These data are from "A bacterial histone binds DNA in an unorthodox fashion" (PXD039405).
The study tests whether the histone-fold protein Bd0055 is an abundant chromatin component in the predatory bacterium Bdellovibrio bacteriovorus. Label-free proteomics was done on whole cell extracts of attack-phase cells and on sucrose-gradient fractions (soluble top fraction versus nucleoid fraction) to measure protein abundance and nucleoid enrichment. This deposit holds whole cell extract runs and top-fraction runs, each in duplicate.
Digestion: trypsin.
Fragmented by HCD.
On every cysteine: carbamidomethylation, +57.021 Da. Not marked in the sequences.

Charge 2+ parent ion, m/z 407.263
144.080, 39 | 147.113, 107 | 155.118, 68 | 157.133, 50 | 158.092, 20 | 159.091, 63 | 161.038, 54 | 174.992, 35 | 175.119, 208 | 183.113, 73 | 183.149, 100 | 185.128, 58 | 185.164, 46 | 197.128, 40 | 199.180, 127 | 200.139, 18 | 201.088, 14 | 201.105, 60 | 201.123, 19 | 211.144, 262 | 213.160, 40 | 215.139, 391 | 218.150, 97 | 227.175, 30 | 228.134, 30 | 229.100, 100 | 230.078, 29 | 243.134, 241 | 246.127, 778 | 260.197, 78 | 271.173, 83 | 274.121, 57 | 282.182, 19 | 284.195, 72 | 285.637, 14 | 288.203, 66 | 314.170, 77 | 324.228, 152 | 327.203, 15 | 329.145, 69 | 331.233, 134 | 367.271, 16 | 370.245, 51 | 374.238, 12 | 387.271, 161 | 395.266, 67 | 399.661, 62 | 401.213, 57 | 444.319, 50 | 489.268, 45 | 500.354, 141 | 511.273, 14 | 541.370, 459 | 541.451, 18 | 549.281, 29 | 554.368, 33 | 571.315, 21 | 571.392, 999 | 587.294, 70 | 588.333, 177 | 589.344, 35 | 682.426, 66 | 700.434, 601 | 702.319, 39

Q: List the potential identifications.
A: IEAIVIR
Assignment confidence: high
Close rivals: -

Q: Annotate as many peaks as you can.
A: 571.39 y5 | 700.43 y6 | 215.14 a2 | 243.13 b2 | 175.12 y1 | 387.27 y3 | 500.35 y4 | 271.17 y2-NH3 | 314.17 b3 | 284.20 int(AIV) | 682.43 y6-H2O | 288.20 y2 | 185.13 int(AI) | 370.25 y3-NH3 | 157.13 int(AI-CO) | 185.16 int(IV-CO) | 213.16 int(IV) | 554.37 y5-NH3 | 158.09 y1-NH3 | 201.09 int(EA)

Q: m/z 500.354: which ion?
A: What appears at m/z 500.354 is y4, namely the last 4 residues (IVIR), charge 1+.

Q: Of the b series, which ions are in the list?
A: b2 and b3.